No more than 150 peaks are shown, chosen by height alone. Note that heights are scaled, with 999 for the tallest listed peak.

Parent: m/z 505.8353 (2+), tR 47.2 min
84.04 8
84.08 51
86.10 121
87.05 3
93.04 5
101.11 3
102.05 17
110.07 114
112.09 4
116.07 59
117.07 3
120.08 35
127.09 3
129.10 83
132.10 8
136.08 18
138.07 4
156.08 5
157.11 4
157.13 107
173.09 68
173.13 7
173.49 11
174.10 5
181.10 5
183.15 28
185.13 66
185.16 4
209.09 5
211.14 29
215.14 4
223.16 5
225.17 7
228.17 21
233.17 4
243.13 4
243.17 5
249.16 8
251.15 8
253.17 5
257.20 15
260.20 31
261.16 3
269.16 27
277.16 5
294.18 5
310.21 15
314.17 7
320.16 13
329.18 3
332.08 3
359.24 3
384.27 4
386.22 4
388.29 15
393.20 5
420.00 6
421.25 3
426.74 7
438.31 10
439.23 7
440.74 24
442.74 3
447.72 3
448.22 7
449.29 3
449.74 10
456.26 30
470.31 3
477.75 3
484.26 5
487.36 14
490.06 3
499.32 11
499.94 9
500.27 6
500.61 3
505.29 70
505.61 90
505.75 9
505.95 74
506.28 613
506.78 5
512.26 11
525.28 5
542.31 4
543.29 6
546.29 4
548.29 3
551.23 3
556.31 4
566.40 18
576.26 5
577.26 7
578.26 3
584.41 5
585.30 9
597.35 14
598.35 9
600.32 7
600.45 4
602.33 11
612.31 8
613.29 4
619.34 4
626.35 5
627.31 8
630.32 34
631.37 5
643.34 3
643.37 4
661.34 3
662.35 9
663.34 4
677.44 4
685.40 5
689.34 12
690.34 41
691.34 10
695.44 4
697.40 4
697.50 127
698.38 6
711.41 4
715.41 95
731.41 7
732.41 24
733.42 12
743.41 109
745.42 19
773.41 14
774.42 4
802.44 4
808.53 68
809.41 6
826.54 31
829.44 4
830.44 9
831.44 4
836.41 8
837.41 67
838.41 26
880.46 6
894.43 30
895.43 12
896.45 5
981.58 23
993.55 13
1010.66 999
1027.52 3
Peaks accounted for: 132.10 y1 +L; 260.20 y2 +K; 388.29 y3 +K; 487.36 y4 +V; 600.45 y5 +I; 697.50 y6 +P; 826.54 y7 +E; 470.31 y8^2+ +L; 185.13 b2 +AL; 314.17 b3 +E; 243.17 y2-NH3; 808.53 y7-H2O; 157.13 a2; 1010.66 precursor; 310.21 int(PIV); 438.31 int(PIVK); 566.40 int(PIVKK); 84.04 immonium E-H2O; 84.08 immonium K-NH3; 86.10 immonium L/I; 101.11 immonium K; 102.05 immonium E
Possible identities:
- ALEPIVKKL	firm, 99%
Mods: none | Molecular formula: C48H87N11O12 | Precursor mass error: +2.5 ppm | Cleavages seen: 8 of 8 | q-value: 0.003 | From protein: GATOR1 complex protein NPRL2 (NPRL2, Q8WTW4) | Residues: 97-105 | Organism: Homo sapiens | Observed mass: 1009.656 Da

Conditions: The sample material stems from Homo sapiens. Conditions of this sample: run type: fraction series; strain: SK-N-MC expressing HLA-A*02:01; material: cells; health: Ewing sarcoma; treatment: untreated; extract: HLA class I peptides (bb7.2 immunoprecipitation); fraction: 10. Digestion: none; peptides measured without protease treatment. Acquisition instrument: Orbitrap Fusion.